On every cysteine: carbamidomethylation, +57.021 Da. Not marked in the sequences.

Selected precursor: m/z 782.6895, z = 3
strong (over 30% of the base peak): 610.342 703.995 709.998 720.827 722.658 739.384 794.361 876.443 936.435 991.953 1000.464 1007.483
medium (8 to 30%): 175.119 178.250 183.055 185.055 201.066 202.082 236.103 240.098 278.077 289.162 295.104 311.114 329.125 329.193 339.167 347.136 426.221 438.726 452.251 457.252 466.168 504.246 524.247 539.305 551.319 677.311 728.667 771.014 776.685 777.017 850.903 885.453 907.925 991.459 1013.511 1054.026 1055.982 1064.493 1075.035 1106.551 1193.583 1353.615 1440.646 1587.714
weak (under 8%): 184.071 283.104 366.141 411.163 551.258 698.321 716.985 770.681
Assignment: W(+31.99)QQGNIFSCSVMHEALHNR - 0.90
PTMs: dioxidation on W1 | Monoisotopic mass: 2345.0430 Da | Precursor error: +1.6 ppm | Bond coverage: 18 of 18 | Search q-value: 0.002 | Organism: Homo sapiens | Order taken from the database: none
Fragment assignments: y13 2+ at 794.361 | y18 3+ at 709.998 | y16 2+ at 936.435 | y17 2+ at 1000.464 | y12 2+ at 720.827 | y7 at 876.443 | y8 at 1007.483 | y6 at 739.384 | y5 at 610.342 | y17-NH3 2+ at 991.953 | y12 at 1440.646 | prec-NH3 3+ at 777.017 | y18 2+ at 1064.493 | y14 2+ at 850.903 | y10 at 1193.583 | y3 at 426.221 | y18-NH3 2+ at 1055.982 | y13 at 1587.714 | y11 2+ at 677.311 | y4 at 539.305 | y9 at 1106.551 | prec-H2O 3+ at 776.685 | y11 at 1353.615 | y2 at 289.162 | y17-H2O 2+ at 991.459 | y15 2+ at 907.925 | y1 at 175.119 | y7 2+ at 438.726 | b2-H2O at 329.125 | b2 at 347.136 | y8 2+ at 504.246

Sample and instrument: The sample under study is from Homo sapiens. The sample: material: blood plasma IgG; clinical group: healthy control. For digestion, trypsin was used. The measurements used Orbitrap Fusion Lumos as the mass spectrometer and HCD for fragmentation.